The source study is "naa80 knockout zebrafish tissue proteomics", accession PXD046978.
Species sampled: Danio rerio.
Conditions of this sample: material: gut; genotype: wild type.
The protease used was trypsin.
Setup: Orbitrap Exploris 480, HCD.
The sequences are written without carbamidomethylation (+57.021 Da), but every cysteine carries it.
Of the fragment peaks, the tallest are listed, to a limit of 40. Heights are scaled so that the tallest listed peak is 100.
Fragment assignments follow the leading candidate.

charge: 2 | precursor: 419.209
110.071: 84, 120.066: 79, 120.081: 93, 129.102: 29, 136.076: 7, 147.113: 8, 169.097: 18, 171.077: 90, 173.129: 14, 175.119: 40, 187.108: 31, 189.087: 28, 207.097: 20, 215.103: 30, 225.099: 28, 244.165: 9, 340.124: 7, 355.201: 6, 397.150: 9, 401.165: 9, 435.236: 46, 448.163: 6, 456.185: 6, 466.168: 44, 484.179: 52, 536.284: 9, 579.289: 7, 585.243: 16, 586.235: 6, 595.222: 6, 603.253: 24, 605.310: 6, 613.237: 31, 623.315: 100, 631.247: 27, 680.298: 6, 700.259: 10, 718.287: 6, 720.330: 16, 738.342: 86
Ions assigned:
175.119  y1 +R
435.236  y3 +PY
536.284  y4 +T
623.315  y5 +S
738.342  y6 +D
215.103  b2 +VD
605.310  y5-H2O
720.330  y6-H2O
187.108  a2
401.165  int. DSTP
136.076  immonium Y
Peptide call: VDSTPYR 99%
Modifications: none
Calculated mass: 836.4028 Da
Share of listed intensity explained: 33%
Backbone bonds with an ion: 5 of 6
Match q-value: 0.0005
Taxon: Danio rerio
Measured neutral mass: 836.403 Da
Specificity: one end was not made by the enzyme
Order not shown by the fragments: P5-Y6